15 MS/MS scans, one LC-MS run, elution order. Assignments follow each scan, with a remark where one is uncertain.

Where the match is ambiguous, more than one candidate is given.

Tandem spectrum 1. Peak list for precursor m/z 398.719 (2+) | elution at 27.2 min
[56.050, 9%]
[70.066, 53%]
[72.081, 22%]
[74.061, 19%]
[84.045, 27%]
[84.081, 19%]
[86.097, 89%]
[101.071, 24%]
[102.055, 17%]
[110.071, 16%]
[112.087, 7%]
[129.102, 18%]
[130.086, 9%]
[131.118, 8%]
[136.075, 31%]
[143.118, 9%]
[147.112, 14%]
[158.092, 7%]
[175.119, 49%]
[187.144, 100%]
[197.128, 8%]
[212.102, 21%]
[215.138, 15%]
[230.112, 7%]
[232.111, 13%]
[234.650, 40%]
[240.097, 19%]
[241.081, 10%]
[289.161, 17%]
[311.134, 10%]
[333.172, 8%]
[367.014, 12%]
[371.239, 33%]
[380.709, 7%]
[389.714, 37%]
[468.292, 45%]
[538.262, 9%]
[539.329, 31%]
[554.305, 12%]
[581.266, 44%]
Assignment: Q[Deamidated]QAPPVR
Certainty: 60%
Alternatives: QQ[Deamidated]APPVR - 40%
The peaks do not settle the modification site.
Assignments under the best match: 70.066 imm. P, 72.081 imm. V, 84.045 imm. Q-NH3, 101.071 imm. Q, 102.055 a1, 112.087 imm. R-NH3, 158.092 y1-NH3, 175.119 y1, 197.128 internal-PV, 230.112 a2, 234.650 y4^2, 240.097 b2-H2O, 241.081 b2-NH3, 311.134 b3-H2O, 371.239 y3, 389.714 precursor-H2O^2, 468.292 y4, 539.329 y5

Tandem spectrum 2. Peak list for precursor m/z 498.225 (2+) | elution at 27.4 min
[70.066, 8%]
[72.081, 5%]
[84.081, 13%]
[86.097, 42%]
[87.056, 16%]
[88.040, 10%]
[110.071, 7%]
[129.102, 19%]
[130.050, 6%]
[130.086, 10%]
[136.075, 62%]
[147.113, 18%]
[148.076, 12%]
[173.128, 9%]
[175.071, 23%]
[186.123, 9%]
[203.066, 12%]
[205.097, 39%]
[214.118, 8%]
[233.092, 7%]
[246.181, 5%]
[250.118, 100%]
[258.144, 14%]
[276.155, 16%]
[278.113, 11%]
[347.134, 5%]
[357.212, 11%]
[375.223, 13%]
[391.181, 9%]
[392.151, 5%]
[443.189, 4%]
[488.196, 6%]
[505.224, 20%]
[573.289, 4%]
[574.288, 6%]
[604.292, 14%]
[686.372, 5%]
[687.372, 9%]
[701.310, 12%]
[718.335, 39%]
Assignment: [Carbamidomethyl]-GYNVNDEK
Certainty: 70%
Alternatives: another sequence or form - 30%
Assignments: 72.081 imm. V, 84.081 imm. K-NH3, 87.056 a1, 88.040 imm. D, 129.102 y1-H2O, 130.086 y1-NH3, 136.075 imm. Y, 147.113 y1, 186.123 internal-NV-CO, 214.118 internal-NV, 250.118 a2, 258.144 y2-H2O, 276.155 y2, 278.113 b2, 391.181 y3, 392.151 b3, 443.189 internal-NVND, 488.196 y4-NH3, 505.224 y4, 604.292 y5, 701.310 y6-NH3, 718.335 y6

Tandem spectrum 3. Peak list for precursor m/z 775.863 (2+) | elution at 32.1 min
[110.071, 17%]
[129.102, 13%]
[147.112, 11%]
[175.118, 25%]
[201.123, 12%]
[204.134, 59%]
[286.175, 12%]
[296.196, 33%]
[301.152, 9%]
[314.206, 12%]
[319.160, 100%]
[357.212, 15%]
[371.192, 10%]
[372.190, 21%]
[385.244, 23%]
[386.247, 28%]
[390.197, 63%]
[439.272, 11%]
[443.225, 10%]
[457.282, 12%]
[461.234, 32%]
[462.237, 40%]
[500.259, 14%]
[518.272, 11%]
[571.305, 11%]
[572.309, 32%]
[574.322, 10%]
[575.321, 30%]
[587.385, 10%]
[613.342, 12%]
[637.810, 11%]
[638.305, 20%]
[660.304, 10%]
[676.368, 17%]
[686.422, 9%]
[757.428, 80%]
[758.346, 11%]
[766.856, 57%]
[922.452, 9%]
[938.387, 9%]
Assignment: EEQELH[Carbamidomethyl]DIHSTR
Certainty: 35%
Alternatives: another sequence or form - 65%
Assignments: 110.071 imm. H, 175.118 y1, 500.259 y4, 518.272 y8^2, 613.342 y5, 638.305 y10-NH3^2, 766.856 precursor-H2O^2, 922.452 y7, 938.387 b7

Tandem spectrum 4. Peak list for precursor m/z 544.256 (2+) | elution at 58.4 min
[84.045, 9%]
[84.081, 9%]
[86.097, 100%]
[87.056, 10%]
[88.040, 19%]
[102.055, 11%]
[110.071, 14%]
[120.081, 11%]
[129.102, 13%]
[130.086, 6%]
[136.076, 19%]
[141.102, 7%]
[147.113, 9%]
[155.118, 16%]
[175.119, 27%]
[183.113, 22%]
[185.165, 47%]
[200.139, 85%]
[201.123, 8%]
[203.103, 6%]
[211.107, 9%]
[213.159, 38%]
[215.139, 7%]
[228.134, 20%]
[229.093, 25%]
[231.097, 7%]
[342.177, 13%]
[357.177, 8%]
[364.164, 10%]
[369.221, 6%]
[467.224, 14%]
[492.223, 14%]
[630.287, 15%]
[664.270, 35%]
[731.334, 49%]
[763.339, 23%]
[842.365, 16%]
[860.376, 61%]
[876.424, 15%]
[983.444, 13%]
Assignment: NLETYYER
Certainty: 99%
Peptide ends: one end was not made by the enzyme
Assignments: 84.045 imm. E-H2O, 86.097 imm. L/I, 87.056 a1, 102.055 imm. E, 136.076 imm. Y, 175.119 y1, 200.139 a2, 203.103 internal-ET-CO, 211.107 b2-NH3, 228.134 b2, 231.097 internal-ET, 357.177 b3, 467.224 y3, 630.287 y4, 731.334 y5, 842.365 y6-H2O, 860.376 y6

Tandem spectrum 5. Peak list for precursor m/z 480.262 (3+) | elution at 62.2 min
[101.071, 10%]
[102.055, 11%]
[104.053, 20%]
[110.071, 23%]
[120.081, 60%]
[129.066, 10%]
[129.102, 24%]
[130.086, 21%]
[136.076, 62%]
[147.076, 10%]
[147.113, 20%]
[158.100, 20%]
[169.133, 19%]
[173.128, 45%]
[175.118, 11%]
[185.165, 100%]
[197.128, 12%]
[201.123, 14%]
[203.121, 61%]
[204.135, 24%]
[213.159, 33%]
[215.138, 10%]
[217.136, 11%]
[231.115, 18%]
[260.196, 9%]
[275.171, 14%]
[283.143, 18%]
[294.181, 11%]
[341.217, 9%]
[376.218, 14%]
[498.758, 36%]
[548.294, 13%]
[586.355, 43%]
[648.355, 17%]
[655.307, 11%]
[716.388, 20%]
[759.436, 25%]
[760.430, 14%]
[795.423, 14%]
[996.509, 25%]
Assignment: unknown

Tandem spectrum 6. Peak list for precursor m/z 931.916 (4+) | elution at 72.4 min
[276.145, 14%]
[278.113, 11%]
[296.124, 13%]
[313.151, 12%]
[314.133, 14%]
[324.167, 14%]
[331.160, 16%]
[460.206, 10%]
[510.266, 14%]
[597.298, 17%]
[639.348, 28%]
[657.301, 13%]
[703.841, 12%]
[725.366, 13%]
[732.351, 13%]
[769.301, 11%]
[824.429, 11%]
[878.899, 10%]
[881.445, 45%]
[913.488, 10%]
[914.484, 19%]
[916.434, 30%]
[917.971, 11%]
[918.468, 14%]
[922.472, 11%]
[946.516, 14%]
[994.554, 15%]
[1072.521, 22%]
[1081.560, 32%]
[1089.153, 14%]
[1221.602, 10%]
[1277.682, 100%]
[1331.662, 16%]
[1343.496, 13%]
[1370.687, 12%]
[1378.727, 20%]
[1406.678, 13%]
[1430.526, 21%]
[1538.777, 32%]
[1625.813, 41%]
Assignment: ETTQPETC[Carbamidomethyl]DGHGC[Carbamidomethyl]ETVSPSNSATPVSLGVQSPEHK picked at isotope +1
Certainty: 60%
Alternatives: ETTQPETC[Carbamidomethyl]DGHGC[Carbamidomethyl]ETVSPSN[Deamidated]SATPVSLGVQSPEHK - 20%; another sequence or form - 20%
Either deamidation, or the instrument picked a heavier isotope.
Assignments under the best match: 313.151 internal-QSP, 314.133 b3-H2O, 331.160 internal-TTQ, 460.206 b4, 510.266 y4, 597.298 y5, 639.348 y12^2, 725.366 y6, 824.429 y7, 881.445 y8, 917.971 y18^2, 918.468 y18^2+i, 1081.560 y10, 1277.682 y12, 1378.727 y13

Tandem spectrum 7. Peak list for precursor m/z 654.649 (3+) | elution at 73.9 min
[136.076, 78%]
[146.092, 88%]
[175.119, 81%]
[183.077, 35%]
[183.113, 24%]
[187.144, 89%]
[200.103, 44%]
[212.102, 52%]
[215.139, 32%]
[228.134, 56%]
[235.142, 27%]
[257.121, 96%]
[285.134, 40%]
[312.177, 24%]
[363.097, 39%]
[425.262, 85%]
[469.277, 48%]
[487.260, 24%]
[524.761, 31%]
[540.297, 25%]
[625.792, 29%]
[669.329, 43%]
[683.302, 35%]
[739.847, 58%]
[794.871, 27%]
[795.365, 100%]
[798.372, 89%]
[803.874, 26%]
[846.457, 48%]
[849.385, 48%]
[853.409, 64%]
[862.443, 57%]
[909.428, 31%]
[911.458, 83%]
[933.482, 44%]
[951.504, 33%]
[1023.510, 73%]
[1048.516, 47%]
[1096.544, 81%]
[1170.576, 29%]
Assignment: unidentified

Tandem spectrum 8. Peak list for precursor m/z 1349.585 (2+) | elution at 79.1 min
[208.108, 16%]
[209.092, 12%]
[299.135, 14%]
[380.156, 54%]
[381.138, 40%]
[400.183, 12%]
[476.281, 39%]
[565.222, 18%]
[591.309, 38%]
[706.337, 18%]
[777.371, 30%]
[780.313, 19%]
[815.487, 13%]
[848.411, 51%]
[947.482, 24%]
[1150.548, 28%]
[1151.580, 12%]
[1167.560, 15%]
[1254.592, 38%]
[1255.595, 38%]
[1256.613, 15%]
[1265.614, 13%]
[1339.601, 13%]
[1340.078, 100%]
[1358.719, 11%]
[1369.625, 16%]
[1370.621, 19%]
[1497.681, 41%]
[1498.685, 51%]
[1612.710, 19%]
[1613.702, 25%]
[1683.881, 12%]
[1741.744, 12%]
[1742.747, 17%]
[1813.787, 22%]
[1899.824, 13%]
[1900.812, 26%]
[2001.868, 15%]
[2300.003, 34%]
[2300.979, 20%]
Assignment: QPGDPSNTSAEDGADSGYVAADDTLSR picked at isotope +2
Certainty: 95%
Assignments: 208.108 b2-H2O, 209.092 b2-NH3, 299.135 internal-PSN, 380.156 b4-H2O, 381.138 b4-NH3, 400.183 internal-PSNT, 476.281 y4, 565.222 b6-NH3, 591.309 y5, 706.337 y6, 777.371 y7, 780.313 b8-NH3, 848.411 y8, 947.482 y9, 1150.548 y11-NH3, 1167.560 y11, 1254.592 y12, 1255.595 y12+i, 1340.078 precursor-NH3^2, 1369.625 y13, 1370.621 y13+i, 1497.681 y15, 1498.685 y15+i, 1612.710 y16, 1613.702 y16+i, 1741.744 y17, 1742.747 y17+i, 1899.824 y19, 1900.812 y19+i

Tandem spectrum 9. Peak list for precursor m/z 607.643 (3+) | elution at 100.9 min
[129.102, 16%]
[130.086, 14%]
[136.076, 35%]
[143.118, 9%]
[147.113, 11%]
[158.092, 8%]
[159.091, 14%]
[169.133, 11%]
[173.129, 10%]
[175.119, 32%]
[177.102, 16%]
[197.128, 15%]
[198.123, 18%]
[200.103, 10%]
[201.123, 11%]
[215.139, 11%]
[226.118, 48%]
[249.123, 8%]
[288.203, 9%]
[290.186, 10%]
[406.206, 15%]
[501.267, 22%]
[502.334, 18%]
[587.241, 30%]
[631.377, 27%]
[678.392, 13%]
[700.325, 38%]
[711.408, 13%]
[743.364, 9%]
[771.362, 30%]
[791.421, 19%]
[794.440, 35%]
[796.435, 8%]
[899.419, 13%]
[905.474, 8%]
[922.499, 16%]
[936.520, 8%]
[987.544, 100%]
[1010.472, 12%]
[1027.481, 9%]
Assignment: [Carbamidomethyl]-DREELAQQYETILR
Certainty: 55%
Alternatives: DREE[Carbamidomethyl]LAQQYETILR - 5%; DRE[Carbamidomethyl]ELAQQYETILR - 5%; D[Carbamidomethyl]REELAQQYETILR - 5%; another sequence or form - 30%
The peaks do not settle the modification site.
Assignments under the best match: 136.076 imm. Y, 158.092 y1-NH3, 175.119 y1, 197.128 internal-TI-H2O, 200.103 internal-AQ, 215.139 internal-TI, 288.203 y2, 502.334 y4, 587.241 b4, 631.377 y5, 700.325 b5, 743.364 a6, 771.362 b6, 794.440 y6, 899.419 b7, 905.474 y7-NH3, 922.499 y7, 1027.481 b8

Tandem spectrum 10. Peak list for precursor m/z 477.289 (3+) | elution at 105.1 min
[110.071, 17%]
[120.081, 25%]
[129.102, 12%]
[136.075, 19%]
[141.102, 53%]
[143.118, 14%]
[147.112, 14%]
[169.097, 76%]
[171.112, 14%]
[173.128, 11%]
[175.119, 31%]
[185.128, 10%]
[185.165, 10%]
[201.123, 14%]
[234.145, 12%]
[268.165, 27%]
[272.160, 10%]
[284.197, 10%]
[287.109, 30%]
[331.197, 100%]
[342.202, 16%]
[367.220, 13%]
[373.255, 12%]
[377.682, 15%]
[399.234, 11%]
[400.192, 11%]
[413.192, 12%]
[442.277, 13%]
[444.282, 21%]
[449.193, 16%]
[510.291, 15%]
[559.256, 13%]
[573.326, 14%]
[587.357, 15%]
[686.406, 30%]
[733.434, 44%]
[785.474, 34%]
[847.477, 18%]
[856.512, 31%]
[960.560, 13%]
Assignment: VSLAVLNPYIK[Carbamidomethyl]R
Certainty: 35%
Alternatives: another sequence or form - 65%
Assignments: 136.075 imm. Y, 169.097 b2-H2O, 175.119 y1, 272.160 internal-SLA, 284.197 internal-LAV, 367.220 y5^2, 733.434 y5, 847.477 y6, 960.560 y7

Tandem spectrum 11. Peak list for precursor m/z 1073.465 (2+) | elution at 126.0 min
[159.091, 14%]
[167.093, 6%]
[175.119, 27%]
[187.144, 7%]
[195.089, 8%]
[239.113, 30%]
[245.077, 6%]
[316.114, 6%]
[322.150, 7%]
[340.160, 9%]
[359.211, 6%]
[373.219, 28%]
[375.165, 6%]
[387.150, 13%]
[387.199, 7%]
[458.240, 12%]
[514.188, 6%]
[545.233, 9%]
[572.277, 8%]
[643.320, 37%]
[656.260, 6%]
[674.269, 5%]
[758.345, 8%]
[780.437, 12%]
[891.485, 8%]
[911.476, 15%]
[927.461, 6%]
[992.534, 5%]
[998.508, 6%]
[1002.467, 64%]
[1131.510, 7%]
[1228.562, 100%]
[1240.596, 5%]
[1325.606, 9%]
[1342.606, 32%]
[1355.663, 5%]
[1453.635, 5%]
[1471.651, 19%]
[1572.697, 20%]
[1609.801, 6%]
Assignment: AAEDWTENPEPFN[Deamidated]ASFYR picked at isotope +1
Certainty: 75%
Alternatives: another sequence or form - 25%
Assignments: 159.091 imm. W, 175.119 y1, 245.077 internal-ED, 316.114 internal-AED, 387.150 b4, 572.277 y4, 643.320 y5, 758.345 y6, 1002.467 y8, 1131.510 y9, 1228.562 y10, 1342.606 y11, 1453.635 y12-H2O, 1471.651 y12, 1572.697 y13

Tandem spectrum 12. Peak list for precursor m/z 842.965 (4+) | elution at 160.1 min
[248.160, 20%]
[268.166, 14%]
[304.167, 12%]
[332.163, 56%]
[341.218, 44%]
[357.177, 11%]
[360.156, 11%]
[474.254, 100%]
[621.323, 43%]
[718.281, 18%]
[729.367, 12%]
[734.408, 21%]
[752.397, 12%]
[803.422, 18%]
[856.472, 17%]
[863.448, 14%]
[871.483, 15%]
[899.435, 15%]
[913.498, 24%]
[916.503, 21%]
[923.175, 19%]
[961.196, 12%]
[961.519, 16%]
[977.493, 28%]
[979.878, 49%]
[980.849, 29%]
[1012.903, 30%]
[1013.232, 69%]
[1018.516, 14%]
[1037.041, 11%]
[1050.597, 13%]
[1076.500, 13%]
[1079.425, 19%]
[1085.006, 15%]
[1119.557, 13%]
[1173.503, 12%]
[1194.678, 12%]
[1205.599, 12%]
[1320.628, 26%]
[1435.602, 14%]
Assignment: M[Oxidation]ALVGLGVSHSVLKQVAEQFLNMRGGLGLAGAK picked at isotope +1
Certainty: 40%
Alternatives: another sequence or form - 60%
Assignments: 268.166 b3-CH4SO, 304.167 a3, 332.163 b3, 341.218 internal-ALVG, 734.408 y21^3, 916.503 y18^2, 923.175 y27^3, 979.878 y29^3, 1012.903 y30^3, 1013.232 y30^3+i, 1050.597 y31^3

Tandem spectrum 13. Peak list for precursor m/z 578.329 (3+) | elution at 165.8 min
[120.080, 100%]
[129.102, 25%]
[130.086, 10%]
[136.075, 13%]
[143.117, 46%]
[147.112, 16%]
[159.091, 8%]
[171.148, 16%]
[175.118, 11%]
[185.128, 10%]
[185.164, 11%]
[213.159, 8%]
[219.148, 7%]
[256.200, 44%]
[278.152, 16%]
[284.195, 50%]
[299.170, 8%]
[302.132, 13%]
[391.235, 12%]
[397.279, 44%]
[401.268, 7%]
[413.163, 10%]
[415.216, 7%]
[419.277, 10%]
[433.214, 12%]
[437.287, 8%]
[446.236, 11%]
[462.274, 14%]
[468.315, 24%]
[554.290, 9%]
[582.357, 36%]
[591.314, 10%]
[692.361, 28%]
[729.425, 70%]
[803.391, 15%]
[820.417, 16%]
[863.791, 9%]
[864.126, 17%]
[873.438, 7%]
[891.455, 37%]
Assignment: [Carbamidomethyl]-ILLANFLAQTEALMK
Certainty: 75%
Alternatives: another sequence or form - 25%
Assignments: 120.080 imm. F, 129.102 y1-H2O, 130.086 y1-NH3, 143.117 a1, 147.112 y1, 185.128 internal-LA, 256.200 a2, 278.152 y2, 284.195 b2, 299.170 internal-LAN, 302.132 internal-TEA, 391.235 y3, 397.279 b3, 415.216 internal-TEAL, 446.236 y12^3, 462.274 y4, 468.315 b4, 582.357 b5, 591.314 y5, 692.361 y6, 729.425 b6, 803.391 y7-NH3, 820.417 y7, 873.438 y8-H2O, 891.455 y8

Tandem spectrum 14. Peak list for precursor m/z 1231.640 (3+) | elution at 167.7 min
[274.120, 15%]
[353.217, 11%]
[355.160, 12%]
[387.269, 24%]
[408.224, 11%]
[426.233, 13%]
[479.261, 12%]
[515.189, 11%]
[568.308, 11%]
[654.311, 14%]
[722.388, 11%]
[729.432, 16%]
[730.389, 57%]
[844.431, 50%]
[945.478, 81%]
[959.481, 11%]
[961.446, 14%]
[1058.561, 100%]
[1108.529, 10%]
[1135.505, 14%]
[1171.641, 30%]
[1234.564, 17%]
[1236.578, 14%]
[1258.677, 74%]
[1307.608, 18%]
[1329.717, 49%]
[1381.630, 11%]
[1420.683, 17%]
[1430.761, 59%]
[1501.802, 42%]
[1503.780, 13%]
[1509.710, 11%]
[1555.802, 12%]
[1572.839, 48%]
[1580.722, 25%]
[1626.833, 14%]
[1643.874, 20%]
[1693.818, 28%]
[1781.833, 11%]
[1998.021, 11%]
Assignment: LC[Carbamidomethyl]PQEC[Carbamidomethyl]PHIVFQAISGPLAAATASILTNPMDVIR picked at isotope +2
Certainty: 99%
Assignments: 274.120 b2, 353.217 internal-PLAA, 355.160 internal-PQE, 387.269 y3, 426.233 internal-LTNP, 515.189 internal-C[Carbamidomethyl]PQE, 730.389 y6, 844.431 y7, 945.478 y8, 1058.561 y9, 1135.505 b9, 1171.641 y10, 1234.564 b10, 1258.677 y11, 1329.717 y12, 1381.630 b11, 1430.761 y13, 1501.802 y14, 1509.710 b12, 1555.802 y15-NH3, 1572.839 y15, 1580.722 b13, 1626.833 y16-NH3, 1643.874 y16, 1693.818 b14

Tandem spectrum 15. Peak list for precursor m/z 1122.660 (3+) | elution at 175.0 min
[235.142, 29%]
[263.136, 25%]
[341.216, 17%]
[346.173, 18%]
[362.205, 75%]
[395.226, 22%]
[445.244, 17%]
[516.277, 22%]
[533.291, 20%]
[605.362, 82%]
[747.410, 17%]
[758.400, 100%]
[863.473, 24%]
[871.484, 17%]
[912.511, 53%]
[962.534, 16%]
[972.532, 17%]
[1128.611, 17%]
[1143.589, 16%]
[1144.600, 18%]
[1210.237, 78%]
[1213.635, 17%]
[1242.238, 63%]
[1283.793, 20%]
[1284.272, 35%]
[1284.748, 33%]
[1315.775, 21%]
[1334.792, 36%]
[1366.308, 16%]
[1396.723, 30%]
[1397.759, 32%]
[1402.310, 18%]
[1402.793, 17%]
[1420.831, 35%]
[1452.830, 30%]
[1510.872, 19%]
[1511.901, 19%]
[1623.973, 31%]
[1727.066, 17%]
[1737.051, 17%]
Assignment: VVYVTATFPYIM[Oxidation]LLILLIRGVTLPGASEGIK picked at isotope +2
Certainty: 90%
Assignments: 346.173 internal-TFP, 362.205 b3, 533.291 y5, 747.410 internal-PYIM[Oxidation]LL, 758.400 y8, 863.473 b8-H2O, 871.484 y9, 972.532 y10, 1128.611 y12, 1210.237 y23-CH4SO^2, 1242.238 y23^2, 1315.775 y24^2, 1366.308 y25^2, 1510.872 y15, 1623.973 y16, 1737.051 y17

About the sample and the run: Source organism: Mus musculus. Recorded for this sample: genotype: wild type. The protease here was trypsin. The mass spectrometer used was Q Exactive Plus, with HCD as the fragmentation method.